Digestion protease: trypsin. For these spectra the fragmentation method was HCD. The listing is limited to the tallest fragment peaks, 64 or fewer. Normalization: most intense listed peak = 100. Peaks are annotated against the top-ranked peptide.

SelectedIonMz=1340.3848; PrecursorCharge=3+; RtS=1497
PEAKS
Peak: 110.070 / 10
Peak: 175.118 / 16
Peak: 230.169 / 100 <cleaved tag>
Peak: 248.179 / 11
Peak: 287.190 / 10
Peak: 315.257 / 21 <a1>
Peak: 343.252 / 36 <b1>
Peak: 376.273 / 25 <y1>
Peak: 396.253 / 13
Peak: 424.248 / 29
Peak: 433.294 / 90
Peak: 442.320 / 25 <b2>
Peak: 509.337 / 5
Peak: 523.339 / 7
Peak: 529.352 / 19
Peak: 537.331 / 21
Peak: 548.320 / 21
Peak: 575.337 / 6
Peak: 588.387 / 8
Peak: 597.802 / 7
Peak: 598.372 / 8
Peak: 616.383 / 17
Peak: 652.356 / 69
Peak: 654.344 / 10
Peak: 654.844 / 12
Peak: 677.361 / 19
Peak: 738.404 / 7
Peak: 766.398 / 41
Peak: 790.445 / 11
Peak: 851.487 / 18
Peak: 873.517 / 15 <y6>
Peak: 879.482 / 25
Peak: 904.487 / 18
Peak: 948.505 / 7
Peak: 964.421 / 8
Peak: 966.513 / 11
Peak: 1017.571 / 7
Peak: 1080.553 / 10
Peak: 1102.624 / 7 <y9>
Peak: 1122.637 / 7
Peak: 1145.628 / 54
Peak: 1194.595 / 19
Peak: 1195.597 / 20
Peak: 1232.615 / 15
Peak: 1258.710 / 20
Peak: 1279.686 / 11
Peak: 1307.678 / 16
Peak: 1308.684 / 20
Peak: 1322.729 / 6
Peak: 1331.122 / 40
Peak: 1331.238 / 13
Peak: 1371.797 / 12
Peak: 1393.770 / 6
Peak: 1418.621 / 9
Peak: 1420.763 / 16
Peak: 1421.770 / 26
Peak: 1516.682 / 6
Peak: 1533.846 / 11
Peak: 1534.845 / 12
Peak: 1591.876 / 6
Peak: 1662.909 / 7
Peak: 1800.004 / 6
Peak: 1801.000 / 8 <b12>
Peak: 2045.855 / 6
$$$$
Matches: {"(+229.16)-IVEK(+229.16)PEPM(+15.99)TVTTGNPFTLEC(+57.02)VVAGTPELSAK(+229.16)": "about even"}